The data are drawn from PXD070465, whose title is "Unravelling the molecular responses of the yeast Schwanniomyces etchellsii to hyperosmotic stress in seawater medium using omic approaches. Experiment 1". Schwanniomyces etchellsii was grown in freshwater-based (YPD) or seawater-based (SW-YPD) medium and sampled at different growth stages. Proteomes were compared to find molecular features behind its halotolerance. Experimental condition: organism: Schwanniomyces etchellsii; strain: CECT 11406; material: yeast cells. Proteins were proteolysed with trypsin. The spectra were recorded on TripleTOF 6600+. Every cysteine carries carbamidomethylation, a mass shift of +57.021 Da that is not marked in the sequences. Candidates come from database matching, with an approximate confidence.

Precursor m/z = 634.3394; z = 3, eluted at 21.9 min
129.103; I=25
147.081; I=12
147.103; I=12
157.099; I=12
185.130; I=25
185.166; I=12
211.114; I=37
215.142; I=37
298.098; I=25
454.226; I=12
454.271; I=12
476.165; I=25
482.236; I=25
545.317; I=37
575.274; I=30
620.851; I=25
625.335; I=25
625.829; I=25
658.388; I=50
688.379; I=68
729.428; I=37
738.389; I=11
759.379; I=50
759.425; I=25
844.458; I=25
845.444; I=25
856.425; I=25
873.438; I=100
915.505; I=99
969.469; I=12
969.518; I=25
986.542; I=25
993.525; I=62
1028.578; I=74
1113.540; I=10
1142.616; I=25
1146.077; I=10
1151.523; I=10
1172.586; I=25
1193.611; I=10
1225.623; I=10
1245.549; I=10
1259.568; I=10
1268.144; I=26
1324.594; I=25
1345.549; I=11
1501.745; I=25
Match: TRTSVLADALNAINNAEK (90%)
Modified residues: none; Theoretical neutral mass: 1900.0014 Da; Error: -2.6 ppm; Explained intensity: 45%; Neutral mass: 1899.996 Da; Order taken from the database: T1-L6, A12-I13, N14-K18
Assigned peaks: 129.103 -> y1-H2O+, 185.130 -> internal LA, 575.274 -> y5+, 658.388 -> b6+, 729.428 -> b7+, 844.458 -> b8+, 856.425 -> y8-NH3+, 873.438 -> y8+, 915.505 -> b9+, 969.518 -> y9-NH3+, 986.542 -> y9+, 1028.578 -> b10+, 1142.616 -> b11+, 1172.586 -> y11+, 1225.623 -> y12-H2O+